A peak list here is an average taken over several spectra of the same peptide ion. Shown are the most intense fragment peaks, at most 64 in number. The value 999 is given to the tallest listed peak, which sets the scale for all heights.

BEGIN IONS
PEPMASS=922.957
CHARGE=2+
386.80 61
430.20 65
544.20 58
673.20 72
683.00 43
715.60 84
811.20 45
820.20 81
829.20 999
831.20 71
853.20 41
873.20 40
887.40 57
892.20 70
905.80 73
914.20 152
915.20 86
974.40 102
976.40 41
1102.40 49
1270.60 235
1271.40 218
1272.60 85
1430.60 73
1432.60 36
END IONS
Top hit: TSPEC[Carbamidomethyl]PAQSTIENGLLK
Confidence: high, 99%
Modifications: carbamidomethylation on C5
Calculated mass: 1843.8986 Da
Bond coverage: 9 of 16
Order not shown by the fragments: T1-S2, P3-E4, P6-A7, T10-I11, G14-K17
Explained peaks: y15++ = 829.20 | y12+ = 1270.60 | y12+ M+1 = 1271.40 | y9+ = 974.40 | y13++ = 715.60 | y15-H2O++ or y15-NH3++ = 820.20 | y13+ = 1430.60 | y6+ = 673.20 | y4+ = 430.20 | y5+ = 544.20 | y8+ = 887.40 | y10+ = 1102.40 | b8-H2O+ = 853.20

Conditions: The material is from Danio rerio. Fragmentation method: CID. Fragment tolerance: 0.5 m/z.